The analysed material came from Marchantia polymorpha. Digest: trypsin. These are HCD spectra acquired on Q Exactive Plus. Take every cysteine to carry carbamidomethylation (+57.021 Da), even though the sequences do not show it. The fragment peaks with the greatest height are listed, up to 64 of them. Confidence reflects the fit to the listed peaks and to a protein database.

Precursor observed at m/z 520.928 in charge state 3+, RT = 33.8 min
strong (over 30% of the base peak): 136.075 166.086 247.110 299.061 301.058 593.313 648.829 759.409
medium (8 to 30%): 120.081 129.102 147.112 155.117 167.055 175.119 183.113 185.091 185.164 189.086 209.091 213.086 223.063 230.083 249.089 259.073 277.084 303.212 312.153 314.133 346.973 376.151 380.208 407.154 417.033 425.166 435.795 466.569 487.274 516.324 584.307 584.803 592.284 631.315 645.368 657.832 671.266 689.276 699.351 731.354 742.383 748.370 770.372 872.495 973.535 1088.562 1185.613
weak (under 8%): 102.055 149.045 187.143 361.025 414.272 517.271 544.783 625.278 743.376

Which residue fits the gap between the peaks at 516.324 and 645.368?
The residue mass of glutamate (E) is 129.043, which matches the gap of 129.044.

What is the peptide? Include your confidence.
VM(+15.99)EPDTINENVRK
Assignment confidence: almost certain, 99%

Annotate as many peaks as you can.
ion	m/z
immonium E	102.055
y1-H2O+	129.102
y1+	147.112
b2-CH4SO+	183.113
int. PD-CO	185.091
int. PD	213.086
b2+	247.110
int. M(+15.99)E-CO	249.089
int. M(+15.99)E-H2O	259.073
int. M(+15.99)E	277.084
y2+	303.212
b3-CH4SO+	312.153
int. PDT	314.133
b3+	376.151
y6++	380.208
y8++	487.274
y4+	516.324
y9++	544.783
y10-H2O++	584.307
y10-NH3++	584.803
y10++	593.313
b6-CH4SO+	625.278
y5+	645.368
y11-H2O++	648.829
y11++	657.832
b6-H2O+	671.266
b6+	689.276
y12-CH4SO++	699.351
y12++	731.354
y6-NH3+	742.383
y6+	759.409
y7+	872.495
y8+	973.535
y9+	1088.562
y10+	1185.613

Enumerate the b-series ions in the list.
b2, b3 and b6.

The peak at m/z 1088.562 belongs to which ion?
m/z: 1088.562 | Ion: y9+ | Description: the last 9 residues (DTINENVRK), charge 1+

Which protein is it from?
Aminotransferase class I/classII large domain-containing protein (AXG93_4689s1670, A0A176WKI5), residues 6 to 18.